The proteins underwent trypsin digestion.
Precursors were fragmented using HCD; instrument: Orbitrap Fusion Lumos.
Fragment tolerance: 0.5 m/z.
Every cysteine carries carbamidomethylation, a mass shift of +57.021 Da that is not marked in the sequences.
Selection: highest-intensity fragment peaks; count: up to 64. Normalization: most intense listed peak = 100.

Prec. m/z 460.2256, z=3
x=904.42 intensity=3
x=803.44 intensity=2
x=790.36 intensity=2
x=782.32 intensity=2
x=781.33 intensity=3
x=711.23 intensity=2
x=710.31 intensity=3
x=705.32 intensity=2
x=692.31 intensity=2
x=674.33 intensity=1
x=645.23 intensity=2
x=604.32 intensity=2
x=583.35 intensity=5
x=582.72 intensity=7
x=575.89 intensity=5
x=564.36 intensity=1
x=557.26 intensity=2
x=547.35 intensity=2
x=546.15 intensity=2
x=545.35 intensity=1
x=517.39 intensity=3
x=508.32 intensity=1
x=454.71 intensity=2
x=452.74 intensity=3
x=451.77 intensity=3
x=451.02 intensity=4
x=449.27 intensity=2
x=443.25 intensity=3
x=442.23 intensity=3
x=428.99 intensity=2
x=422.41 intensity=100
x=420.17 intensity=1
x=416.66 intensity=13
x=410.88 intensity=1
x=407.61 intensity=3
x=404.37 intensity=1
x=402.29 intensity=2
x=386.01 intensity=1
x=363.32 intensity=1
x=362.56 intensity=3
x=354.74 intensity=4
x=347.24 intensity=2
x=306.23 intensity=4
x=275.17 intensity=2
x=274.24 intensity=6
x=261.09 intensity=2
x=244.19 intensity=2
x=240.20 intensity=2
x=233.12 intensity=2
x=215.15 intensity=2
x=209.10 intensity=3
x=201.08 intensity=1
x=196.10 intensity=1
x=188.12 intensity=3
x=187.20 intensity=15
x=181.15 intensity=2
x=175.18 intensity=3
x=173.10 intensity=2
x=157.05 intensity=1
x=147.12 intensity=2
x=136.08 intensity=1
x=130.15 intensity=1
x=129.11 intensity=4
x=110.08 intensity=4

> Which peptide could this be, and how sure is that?
TIMETEENRQK
Estimated probability: 99%

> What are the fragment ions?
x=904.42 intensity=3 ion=y7
x=803.44 intensity=2 ion=none
x=790.36 intensity=2 ion=none
x=782.32 intensity=2 ion=none
x=781.33 intensity=3 ion=none
x=711.23 intensity=2 ion=none
x=710.31 intensity=3 ion=none
x=705.32 intensity=2 ion=b6
x=692.31 intensity=2 ion=none
x=674.33 intensity=1 ion=none
x=645.23 intensity=2 ion=none
x=604.32 intensity=2 ion=none
x=583.35 intensity=5 ion=none
x=582.72 intensity=7 ion=y9++
x=575.89 intensity=5 ion=none
x=564.36 intensity=1 ion=none
x=557.26 intensity=2 ion=none
x=547.35 intensity=2 ion=none
x=546.15 intensity=2 ion=none
x=545.35 intensity=1 ion=none
x=517.39 intensity=3 ion=y8++
x=508.32 intensity=1 ion=none
x=454.71 intensity=2 ion=none
x=452.74 intensity=3 ion=none
x=451.77 intensity=3 ion=none
x=451.02 intensity=4 ion=none
x=449.27 intensity=2 ion=none
x=443.25 intensity=3 ion=none
x=442.23 intensity=3 ion=none
x=428.99 intensity=2 ion=none
x=422.41 intensity=100 ion=none
x=420.17 intensity=1 ion=none
x=416.66 intensity=13 ion=none
x=410.88 intensity=1 ion=none
x=407.61 intensity=3 ion=none
x=404.37 intensity=1 ion=none
x=402.29 intensity=2 ion=none
x=386.01 intensity=1 ion=none
x=363.32 intensity=1 ion=none
x=362.56 intensity=3 ion=none
x=354.74 intensity=4 ion=none
x=347.24 intensity=2 ion=none
x=306.23 intensity=4 ion=none
x=275.17 intensity=2 ion=none
x=274.24 intensity=6 ion=none
x=261.09 intensity=2 ion=none
x=244.19 intensity=2 ion=none
x=240.20 intensity=2 ion=none
x=233.12 intensity=2 ion=none
x=215.15 intensity=2 ion=none
x=209.10 intensity=3 ion=none
x=201.08 intensity=1 ion=none
x=196.10 intensity=1 ion=none
x=188.12 intensity=3 ion=none
x=187.20 intensity=15 ion=a2
x=181.15 intensity=2 ion=none
x=175.18 intensity=3 ion=none
x=173.10 intensity=2 ion=none
x=157.05 intensity=1 ion=none
x=147.12 intensity=2 ion=none
x=136.08 intensity=1 ion=none
x=130.15 intensity=1 ion=none
x=129.11 intensity=4 ion=y1-H2O
x=110.08 intensity=4 ion=none

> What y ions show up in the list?
y7, y8 and y9.

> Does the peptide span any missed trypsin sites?
1 left uncut: after R9.

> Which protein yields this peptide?
Inhibitor of Bruton tyrosine kinase (Ibtk, Q6ZPR6), residues 1124 to 1134.